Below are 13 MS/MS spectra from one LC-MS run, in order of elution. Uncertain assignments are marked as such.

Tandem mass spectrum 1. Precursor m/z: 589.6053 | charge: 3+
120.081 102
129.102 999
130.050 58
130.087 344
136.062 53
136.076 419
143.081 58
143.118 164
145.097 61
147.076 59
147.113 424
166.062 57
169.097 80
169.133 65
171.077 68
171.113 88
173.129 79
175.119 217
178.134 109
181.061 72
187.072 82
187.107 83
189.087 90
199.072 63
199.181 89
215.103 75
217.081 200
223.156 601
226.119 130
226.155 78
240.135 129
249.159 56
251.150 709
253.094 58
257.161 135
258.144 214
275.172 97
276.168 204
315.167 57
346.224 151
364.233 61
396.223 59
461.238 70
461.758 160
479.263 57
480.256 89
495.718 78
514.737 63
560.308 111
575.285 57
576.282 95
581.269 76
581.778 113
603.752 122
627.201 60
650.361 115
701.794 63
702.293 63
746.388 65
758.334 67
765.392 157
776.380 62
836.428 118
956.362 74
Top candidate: HLLN[+0.9840]GSDHDTDVGEQK isolated at M+1
Match confidence: probable, 90%
PTMs: deamidation on N4
Matched intensity: 52%
Identified fragments: y1-H2O at 129.102; y1-NH3 at 130.087; y1 at 147.113; a2 at 223.156; b4^2 at 240.135; b2 at 251.150; y2-H2O at 257.161; y2-NH3 at 258.144; y2 at 275.172; b3-H2O at 346.224; b3 at 364.233; y4 at 461.238; b4 at 479.263; b9^2 at 495.718; y9^2 at 514.737; y5 at 560.308; b11^2 at 603.752; y13^2 at 701.794; y13^2 M+1 at 702.293; y14^2 at 758.334; y7 at 776.380

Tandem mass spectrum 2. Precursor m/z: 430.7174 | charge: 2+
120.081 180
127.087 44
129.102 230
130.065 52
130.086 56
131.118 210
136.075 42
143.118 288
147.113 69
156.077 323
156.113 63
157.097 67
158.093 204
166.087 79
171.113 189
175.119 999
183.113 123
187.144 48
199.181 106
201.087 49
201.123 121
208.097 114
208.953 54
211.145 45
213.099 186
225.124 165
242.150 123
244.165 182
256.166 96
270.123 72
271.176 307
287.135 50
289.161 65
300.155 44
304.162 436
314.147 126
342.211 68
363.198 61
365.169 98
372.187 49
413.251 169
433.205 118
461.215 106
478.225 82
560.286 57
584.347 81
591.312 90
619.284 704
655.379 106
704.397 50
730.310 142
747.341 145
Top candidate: AVAWEER
Match confidence: probable, 95%
PTMs: none
Matched intensity: 40%
Specificity: one end was not made by the enzyme
Identified fragments: a2 at 143.118; y1-NH3 at 158.093; b2 at 171.113; y1 at 175.119; b3 at 242.150; y2-NH3 at 287.135; y2 at 304.162; y3 at 433.205; y4 at 619.284

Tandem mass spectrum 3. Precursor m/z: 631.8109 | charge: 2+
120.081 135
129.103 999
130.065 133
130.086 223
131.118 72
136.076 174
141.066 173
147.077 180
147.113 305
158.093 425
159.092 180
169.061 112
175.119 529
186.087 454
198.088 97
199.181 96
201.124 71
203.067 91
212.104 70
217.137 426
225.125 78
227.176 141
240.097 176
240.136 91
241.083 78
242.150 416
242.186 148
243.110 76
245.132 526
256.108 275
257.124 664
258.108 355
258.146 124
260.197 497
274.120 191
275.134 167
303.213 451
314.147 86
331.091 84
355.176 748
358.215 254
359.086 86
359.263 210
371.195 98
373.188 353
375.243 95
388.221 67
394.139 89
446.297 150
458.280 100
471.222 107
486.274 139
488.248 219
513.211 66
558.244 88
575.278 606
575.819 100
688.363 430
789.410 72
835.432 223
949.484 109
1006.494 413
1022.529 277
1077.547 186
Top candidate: NAAGNFISPSER
Match confidence: confident, 99%
PTMs: none
Matched intensity: 36%
Specificity: one end was not made by the enzyme
Identified fragments: imm(F) at 120.081; a2 at 158.093; b2-NH3 at 169.061; y1 at 175.119; b2 at 186.087; b3-NH3 at 240.097; AGN internal at 243.110; b3 at 257.124; b4 at 314.147; y3-H2O at 373.188; y4-NH3 at 471.222; y4 at 488.248; y5 at 575.278; y6 at 688.363; y7 at 835.432; y8 at 949.484; y9 at 1006.494; y10 at 1077.547

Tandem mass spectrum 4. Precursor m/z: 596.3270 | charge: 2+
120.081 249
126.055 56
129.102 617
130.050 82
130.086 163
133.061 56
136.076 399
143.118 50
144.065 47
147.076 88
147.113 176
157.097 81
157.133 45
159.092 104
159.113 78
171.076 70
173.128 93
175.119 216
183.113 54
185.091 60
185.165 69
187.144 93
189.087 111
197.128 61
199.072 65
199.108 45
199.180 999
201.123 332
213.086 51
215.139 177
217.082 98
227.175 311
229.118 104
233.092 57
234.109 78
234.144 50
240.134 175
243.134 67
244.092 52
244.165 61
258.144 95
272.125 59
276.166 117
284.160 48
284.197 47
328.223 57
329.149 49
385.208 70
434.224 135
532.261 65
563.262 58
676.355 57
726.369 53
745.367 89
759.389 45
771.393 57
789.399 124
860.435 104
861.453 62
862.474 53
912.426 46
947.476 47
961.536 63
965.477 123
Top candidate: IITSTLEKEAS
Match confidence: probable, 85%
PTMs: none
Matched intensity: 24%
Specificity: one end was not made by the enzyme
Identified fragments: a2 at 199.180; b2 at 227.175; b3 at 328.223; y4 at 434.224; y5 at 563.262; y6 at 676.355; y7-H2O at 759.389; y9-H2O at 947.476; y9 at 965.477

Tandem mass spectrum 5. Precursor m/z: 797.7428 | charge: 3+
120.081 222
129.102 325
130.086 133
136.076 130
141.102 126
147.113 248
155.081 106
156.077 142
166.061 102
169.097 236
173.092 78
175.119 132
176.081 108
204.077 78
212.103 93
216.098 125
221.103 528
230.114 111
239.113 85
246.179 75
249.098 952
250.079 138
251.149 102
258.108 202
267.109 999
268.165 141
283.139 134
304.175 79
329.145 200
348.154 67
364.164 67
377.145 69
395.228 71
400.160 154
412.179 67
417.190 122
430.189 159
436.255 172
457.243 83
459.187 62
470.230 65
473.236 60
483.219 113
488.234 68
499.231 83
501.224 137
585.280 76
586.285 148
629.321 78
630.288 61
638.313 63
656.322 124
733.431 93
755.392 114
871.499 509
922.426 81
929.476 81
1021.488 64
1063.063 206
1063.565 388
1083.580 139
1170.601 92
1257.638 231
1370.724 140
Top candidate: EHPAVSETAVISSPDPSRGEVVK
Match confidence: confident, 99%
PTMs: none
Matched intensity: 56%
Specificity: one end was not made by the enzyme
Identified fragments: y1-H2O at 129.102; y1-NH3 at 130.086; PA-CO internal at 141.102; y1 at 147.113; TA-H2O internal at 155.081; PA internal at 169.097; TA internal at 173.092; a2 at 239.113; y2 at 246.179; b2-H2O at 249.098; b2 at 267.109; PAV internal at 268.165; b3 at 364.164; b4-H2O at 417.190; y8^2 at 436.255; y12^2 at 629.321; y8 at 871.499; b9 at 922.426; y18^2 at 929.476; b10 at 1021.488; y21^2 at 1063.063; y21^2 M+1 at 1063.565; y10 at 1083.580; y11 at 1170.601; y12 at 1257.638; y13 at 1370.724

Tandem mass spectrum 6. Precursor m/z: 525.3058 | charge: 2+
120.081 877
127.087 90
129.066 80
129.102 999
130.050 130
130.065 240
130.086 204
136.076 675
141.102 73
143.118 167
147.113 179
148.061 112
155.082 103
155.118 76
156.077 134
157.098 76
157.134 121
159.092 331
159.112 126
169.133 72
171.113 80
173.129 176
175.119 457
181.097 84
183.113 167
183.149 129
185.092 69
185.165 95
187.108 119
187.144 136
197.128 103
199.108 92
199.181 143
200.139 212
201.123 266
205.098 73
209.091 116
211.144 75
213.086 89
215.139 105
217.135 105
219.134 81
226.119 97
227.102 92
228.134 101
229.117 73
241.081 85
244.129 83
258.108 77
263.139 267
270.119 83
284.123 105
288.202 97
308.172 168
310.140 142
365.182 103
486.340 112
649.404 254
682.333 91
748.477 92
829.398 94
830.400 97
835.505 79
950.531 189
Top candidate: VN[+0.9840]SVYVLVR
Match confidence: confident, 99%
PTMs: deamidation on N2
Matched intensity: 20%
Identified fragments: imm(Y) at 136.076; y1 at 175.119; a2 at 187.108; b3-H2O at 284.123; y4 at 486.340; y5 at 649.404; y6 at 748.477; y7 at 835.505; y8 at 950.531

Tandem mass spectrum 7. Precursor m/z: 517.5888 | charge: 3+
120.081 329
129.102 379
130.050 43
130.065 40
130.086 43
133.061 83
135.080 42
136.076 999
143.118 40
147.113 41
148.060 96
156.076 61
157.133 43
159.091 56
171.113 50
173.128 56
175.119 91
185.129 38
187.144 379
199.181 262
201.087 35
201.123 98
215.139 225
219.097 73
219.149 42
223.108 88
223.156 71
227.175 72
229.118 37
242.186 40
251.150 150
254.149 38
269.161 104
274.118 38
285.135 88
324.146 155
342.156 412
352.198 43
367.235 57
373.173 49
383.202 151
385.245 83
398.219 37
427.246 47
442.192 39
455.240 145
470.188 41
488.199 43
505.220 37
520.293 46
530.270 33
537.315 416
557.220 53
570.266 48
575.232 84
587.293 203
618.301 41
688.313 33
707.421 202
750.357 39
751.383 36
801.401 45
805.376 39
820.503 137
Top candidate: LLKEDDSYGFHLN
Match confidence: probable, 85%
PTMs: none
Matched intensity: 42%
Specificity: one end was not made by the enzyme
Identified fragments: imm(F) at 120.081; y1 at 133.061; imm(Y) at 136.076; a2 at 199.181; b2 at 227.175; y2-NH3 at 229.118; GFH internal at 342.156; KED internal at 373.173; y3 at 383.202; FHL internal at 398.219; GFHL internal at 455.240; KEDD internal at 488.199; YGFH internal at 505.220; y4 at 530.270; y5-NH3 at 570.266; y5 at 587.293; y6 at 750.357; b7 at 801.401

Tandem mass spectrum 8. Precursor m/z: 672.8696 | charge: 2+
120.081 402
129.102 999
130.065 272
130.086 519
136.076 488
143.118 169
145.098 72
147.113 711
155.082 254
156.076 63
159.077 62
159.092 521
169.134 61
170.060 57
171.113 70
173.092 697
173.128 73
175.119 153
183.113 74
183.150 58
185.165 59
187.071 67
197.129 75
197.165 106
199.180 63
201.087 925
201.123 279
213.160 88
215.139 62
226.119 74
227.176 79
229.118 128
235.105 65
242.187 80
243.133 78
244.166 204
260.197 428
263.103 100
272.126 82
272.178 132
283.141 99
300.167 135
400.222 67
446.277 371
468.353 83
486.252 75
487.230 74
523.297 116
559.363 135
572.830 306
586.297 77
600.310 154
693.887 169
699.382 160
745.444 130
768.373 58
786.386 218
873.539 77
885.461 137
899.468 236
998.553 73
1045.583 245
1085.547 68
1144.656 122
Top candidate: AEVGDKWIWLK
Match confidence: confident, 99%
PTMs: none
Matched intensity: 63%
Specificity: one end was not made by the enzyme
Identified fragments: y1-H2O at 129.102; y1-NH3 at 130.086; y1 at 147.113; imm(W) at 159.092; a2 at 173.092; b2 at 201.087; EV-CO internal at 201.123; EV internal at 229.118; y2-H2O at 242.187; y2 at 260.197; VGD internal at 272.126; VGDK internal at 400.222; y3 at 446.277; WIW internal at 486.252; GDKW internal at 487.230; y8^2 at 523.297; y4 at 559.363; y9^2 at 572.830; b6 at 600.310; y5 at 745.444; b7-H2O at 768.373; b7 at 786.386; y6 at 873.539; b8 at 899.468; y8 at 1045.583; b9 at 1085.547; y9 at 1144.656

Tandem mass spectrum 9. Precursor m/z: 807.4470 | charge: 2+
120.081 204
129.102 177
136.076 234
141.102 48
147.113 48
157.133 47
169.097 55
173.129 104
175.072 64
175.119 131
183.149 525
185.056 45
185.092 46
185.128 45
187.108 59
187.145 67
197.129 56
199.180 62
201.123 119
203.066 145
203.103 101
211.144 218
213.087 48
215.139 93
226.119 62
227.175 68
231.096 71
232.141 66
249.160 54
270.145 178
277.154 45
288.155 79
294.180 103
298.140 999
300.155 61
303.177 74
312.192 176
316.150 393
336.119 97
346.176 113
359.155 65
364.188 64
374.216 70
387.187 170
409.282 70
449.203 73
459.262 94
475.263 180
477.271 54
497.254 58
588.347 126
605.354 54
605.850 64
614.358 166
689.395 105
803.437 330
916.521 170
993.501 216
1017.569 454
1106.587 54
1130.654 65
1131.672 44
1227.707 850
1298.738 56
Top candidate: DSLAPITLNTITAAGR
Match confidence: confident, 99%
PTMs: none
Matched intensity: 72%
Specificity: one end was not made by the enzyme
Identified fragments: AP-CO internal at 141.102; LA-CO internal at 157.133; AP internal at 169.097; SL-CO internal at 173.129; a2 at 175.072; y1 at 175.119; PI-CO internal at 183.149; b2-H2O at 185.056; LA internal at 185.128; IT-CO internal at 187.145; IT-H2O internal at 197.129; SL internal at 201.123; b2 at 203.066; PI internal at 211.144; IT internal at 215.139; y2 at 232.141; a3 at 288.155; PIT-H2O internal at 294.180; b3-H2O at 298.140; y3 at 303.177; PIT internal at 312.192; b3 at 316.150; y4 at 374.216; b4 at 387.187; y5 at 475.263; y6 at 588.347; y12-H2O^2 at 605.354; y12-NH3^2 at 605.850; y12^2 at 614.358; y7 at 689.395; y8 at 803.437; y9 at 916.521; y10 at 1017.569; y11 at 1130.654; y12 at 1227.707; y13 at 1298.738

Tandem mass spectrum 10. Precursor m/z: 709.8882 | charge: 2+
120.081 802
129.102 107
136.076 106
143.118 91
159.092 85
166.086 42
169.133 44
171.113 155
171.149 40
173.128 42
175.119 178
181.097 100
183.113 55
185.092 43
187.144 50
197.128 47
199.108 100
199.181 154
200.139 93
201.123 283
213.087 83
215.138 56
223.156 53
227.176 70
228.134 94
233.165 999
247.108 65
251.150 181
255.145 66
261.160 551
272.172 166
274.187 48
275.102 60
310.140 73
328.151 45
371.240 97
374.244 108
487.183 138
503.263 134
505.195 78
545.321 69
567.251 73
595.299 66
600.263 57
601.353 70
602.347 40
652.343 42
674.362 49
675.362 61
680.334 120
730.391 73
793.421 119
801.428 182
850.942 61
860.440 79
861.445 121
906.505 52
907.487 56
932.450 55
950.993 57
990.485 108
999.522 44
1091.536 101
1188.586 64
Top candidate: FILLDNTVHLFS
Match confidence: likely, 65%
Identified fragments: imm(F) at 120.081; a2 at 233.165; b2 at 261.160; b3 at 374.244; y4 at 503.263; b5 at 602.347; y8 at 932.450

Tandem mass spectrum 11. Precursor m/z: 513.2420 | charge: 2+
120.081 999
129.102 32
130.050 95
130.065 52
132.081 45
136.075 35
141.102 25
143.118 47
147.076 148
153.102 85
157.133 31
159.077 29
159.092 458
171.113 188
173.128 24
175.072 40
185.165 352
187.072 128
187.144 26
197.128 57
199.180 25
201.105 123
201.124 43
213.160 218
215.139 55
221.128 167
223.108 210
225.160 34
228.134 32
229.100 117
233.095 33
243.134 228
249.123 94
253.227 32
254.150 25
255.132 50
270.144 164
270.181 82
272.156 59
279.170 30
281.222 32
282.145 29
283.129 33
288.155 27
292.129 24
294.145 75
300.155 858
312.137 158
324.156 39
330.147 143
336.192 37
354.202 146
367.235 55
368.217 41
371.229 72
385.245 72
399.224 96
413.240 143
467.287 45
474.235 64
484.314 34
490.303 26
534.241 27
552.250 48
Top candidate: SSLWPMTFG
Match confidence: possible, 60%
Identified fragments: imm(F) at 120.081; a2 at 147.076; imm(W) at 159.092; b2 at 175.072; y2 at 223.108; b3-H2O at 270.144; b3 at 288.155; PMT-H2O internal at 312.137; y3 at 324.156; PMT internal at 330.147; b4 at 474.235; y5-H2O at 534.241; y5 at 552.250

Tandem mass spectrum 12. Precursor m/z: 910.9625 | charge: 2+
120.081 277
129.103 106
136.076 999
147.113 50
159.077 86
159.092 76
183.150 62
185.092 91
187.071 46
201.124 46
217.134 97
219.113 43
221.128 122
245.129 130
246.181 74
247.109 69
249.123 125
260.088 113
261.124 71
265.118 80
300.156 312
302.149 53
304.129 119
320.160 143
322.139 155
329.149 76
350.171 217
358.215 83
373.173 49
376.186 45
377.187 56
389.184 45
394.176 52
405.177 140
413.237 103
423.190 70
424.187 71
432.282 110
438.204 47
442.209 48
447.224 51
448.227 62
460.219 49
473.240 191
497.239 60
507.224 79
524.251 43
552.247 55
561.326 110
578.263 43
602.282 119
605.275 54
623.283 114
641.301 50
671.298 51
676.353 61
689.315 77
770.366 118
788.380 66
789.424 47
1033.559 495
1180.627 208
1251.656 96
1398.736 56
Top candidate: TGYTFAFPFLDESVVK
Match confidence: confident, 99%
PTMs: none
Matched intensity: 68%
Specificity: one end was not made by the enzyme
Identified fragments: imm(F) at 120.081; y1-H2O at 129.103; imm(Y) at 136.076; y1 at 147.113; b2 at 159.077; FP-CO internal at 217.134; FA internal at 219.113; TF-CO internal at 221.128; FP internal at 245.129; y2 at 246.181; YT-H2O internal at 247.109; TF internal at 249.123; YT internal at 265.118; TFA-H2O internal at 302.149; b3-H2O at 304.129; TFA internal at 320.160; b3 at 322.139; PFL internal at 358.215; FLD internal at 376.186; b4-H2O at 405.177; b4 at 423.190; y4 at 432.282; PFLD internal at 473.240; b5-H2O at 552.247; y5 at 561.326; PFLDE internal at 602.282; b6-H2O at 623.283; b6 at 641.301; y6 at 676.353; PFLDES internal at 689.315; y9 at 1033.559; y10 at 1180.627; y11 at 1251.656; y12 at 1398.736

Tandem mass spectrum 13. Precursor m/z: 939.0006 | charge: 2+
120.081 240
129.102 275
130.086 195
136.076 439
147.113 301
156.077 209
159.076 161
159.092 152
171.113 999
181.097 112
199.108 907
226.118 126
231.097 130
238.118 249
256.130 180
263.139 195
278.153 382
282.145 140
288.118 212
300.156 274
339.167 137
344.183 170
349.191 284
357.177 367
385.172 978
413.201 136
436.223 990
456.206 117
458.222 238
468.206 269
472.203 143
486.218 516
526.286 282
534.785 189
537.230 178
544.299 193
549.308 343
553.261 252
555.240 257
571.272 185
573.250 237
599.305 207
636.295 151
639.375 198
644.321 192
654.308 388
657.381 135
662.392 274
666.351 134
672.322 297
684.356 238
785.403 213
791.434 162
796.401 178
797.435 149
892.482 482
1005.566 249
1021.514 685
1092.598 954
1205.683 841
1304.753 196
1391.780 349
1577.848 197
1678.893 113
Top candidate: TPTGESVISITELISAMK
Match confidence: confident, 99%
PTMs: none
Matched intensity: 75%
Specificity: one end was not made by the enzyme
Identified fragments: y1-H2O at 129.102; y1-NH3 at 130.086; y1 at 147.113; TG internal at 159.076; a2 at 171.113; b2-H2O at 181.097; b2 at 199.108; TE internal at 231.097; PTG-H2O internal at 238.118; PTG internal at 256.130; y2 at 278.153; b3-H2O at 282.145; TGE internal at 288.118; b3 at 300.156; b4-H2O at 339.167; ITE internal at 344.183; y3 at 349.191; b4 at 357.177; PTGE internal at 385.172; y4 at 436.223; a5 at 458.222; b5-H2O at 468.206; PTGES internal at 472.203; b5 at 486.218; y5 at 549.308; b6-H2O at 555.240; PTGESV internal at 571.272; b6 at 573.250; a7 at 644.321; b7-H2O at 654.308; y6 at 662.392; b7 at 672.322; b8 at 785.403; y7 at 791.434; y8 at 892.482; y9 at 1005.566; y10 at 1092.598; y11 at 1205.683; y12 at 1304.753; y13 at 1391.780; y15 at 1577.848; y16 at 1678.893

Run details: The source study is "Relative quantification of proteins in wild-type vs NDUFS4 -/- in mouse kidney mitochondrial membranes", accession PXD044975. The sample derives from Mus musculus. The study examines how loss of complex I subunit NDUFS4, in a mouse model of Leigh syndrome, affects complex I structure, assembly and function. This dataset gives label-free relative quantification of proteins in kidney mitochondrial membranes from wild-type and ndufs4 knockout littermates, with repeated injections of one sample per genotype. The sample: material: kidney mitochondrial membranes; genotype: wild type; health: healthy; time: age 4-5 weeks. The proteins were cleaved with trypsin. Instrument and fragmentation method: Q Exactive HF, HCD.